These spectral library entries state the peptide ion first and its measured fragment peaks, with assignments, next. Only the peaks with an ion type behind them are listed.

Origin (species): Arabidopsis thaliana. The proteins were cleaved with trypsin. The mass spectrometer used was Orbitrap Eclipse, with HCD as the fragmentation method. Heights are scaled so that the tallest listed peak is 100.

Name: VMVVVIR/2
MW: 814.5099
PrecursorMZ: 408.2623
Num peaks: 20
72.08 49 Imm-V
86.10 32 Imm-L/I
104.05 12 Imm-M
112.09 6 Imm-R-17
158.09 5 y1-17
171.15 8 int. VV-28
175.12 30 y1
199.14 12 int. VV
203.12 89 a2
213.16 6 int. VI
231.12 37 b2
271.18 11 y2-17
288.20 6 y2
298.21 6 int. VVV
330.19 5 b3
370.24 6 y3-17
387.27 21 y3
486.34 51 y4
585.41 100 y5
716.45 27 y6
How sure: 0.99

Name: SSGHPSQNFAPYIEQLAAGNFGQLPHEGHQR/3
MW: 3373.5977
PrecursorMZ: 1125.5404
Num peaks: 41
110.07 28 Imm-H
120.08 6 Imm-F
167.09 13 int. GH-28
175.12 13 y1
195.09 9 int. GH
233.13 22 int. PY-28
235.12 13 int. HP
261.12 27 int. PY
303.18 10 y2
333.16 8 int. NFA
341.16 49 b7^2
369.15 42 b4
371.19 7 int. IEQ
374.21 9 int. PYI
427.19 7 int. PSQN
430.71 8 y7^2
440.23 7 y3
497.26 43 y4
503.25 12 int. PYIE
626.30 19 y5
631.31 12 int. PYIEQ
645.29 15 int. PSQNFA
686.30 8 int. PHEGHQ
763.36 13 y6
795.34 10 b8
843.38 9 y7-17
860.41 100 y7
942.41 21 b9
973.49 16 y8
996.43 10 b10-17
1013.45 62 b10
1158.57 20 y10
1273.54 13 b12
1305.64 12 y11
1386.65 9 b13
1419.70 11 y12
1476.70 14 y13
1477.70 14 y13 M+1
1547.73 21 y14
1618.78 15 y15
1619.77 19 y15 M+1
How sure: 0.99

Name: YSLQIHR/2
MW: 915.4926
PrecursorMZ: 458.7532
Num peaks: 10
86.10 31 Imm-L/I
136.08 100 Imm-Y
175.12 34 y1
223.11 29 a2
251.10 18 b2
312.18 18 y2
425.26 21 y3
553.32 28 y4
666.40 28 y5
753.44 32 y6
How sure: 0.99